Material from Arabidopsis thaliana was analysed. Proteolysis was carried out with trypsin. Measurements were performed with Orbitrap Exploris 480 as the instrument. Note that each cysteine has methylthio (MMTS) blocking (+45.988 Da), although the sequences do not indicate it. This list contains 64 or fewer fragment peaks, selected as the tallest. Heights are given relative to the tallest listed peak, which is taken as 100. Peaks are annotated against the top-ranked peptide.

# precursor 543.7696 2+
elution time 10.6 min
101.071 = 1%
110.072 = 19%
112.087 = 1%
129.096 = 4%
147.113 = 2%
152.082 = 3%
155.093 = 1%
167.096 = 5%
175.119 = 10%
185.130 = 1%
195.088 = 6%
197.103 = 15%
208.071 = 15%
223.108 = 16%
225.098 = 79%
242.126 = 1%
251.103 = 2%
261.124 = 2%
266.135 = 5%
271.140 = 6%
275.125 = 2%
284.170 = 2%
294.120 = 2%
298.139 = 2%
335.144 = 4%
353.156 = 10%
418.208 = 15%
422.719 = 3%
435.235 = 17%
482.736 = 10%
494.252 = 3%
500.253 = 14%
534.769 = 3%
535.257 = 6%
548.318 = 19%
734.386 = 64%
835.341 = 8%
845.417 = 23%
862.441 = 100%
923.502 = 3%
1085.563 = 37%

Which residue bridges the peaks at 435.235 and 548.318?
Observed 113.083, residue mass 113.084, matched to leucine or isoleucine (L/I).

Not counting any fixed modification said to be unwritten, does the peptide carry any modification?
None.

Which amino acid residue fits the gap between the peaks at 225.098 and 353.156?
The distance between the peaks is 128.058, which fits the residue mass of glutamine (Q), 128.059.

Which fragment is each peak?
y1 +R = 175.12, y3 +PY = 435.24, y4 +I = 548.32, y6 +GE = 734.39, y7 +Q = 862.44, y8(2+) +H = 500.25, b2 +SH = 225.10, b3 +Q = 353.16, y3-NH3 = 418.21, y7-NH3 = 845.42, y7-H2O(2+) = 422.72, b3-H2O = 335.14, a2 = 197.10, prec-H2O(2+) = 534.77, prec-NH3(2+) = 535.26, int. PY = 261.12, imm(Q) = 101.07, imm(H) = 110.07, imm(R-NH3) = 112.09

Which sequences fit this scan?
1) SHQGEIPYR, 99%

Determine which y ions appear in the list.
y1, y3, y4, y6, y7 and y8.

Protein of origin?
Ferredoxin--NADP reductase, leaf isozyme 2, chloroplastic (LFNR2, Q8W493), residues 118 to 126; it is shared, with other genes numbering 2.

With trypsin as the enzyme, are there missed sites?
Missed sites: 0.

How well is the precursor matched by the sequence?
The error is -0.7 ppm, given a calculated m/z of 543.7700.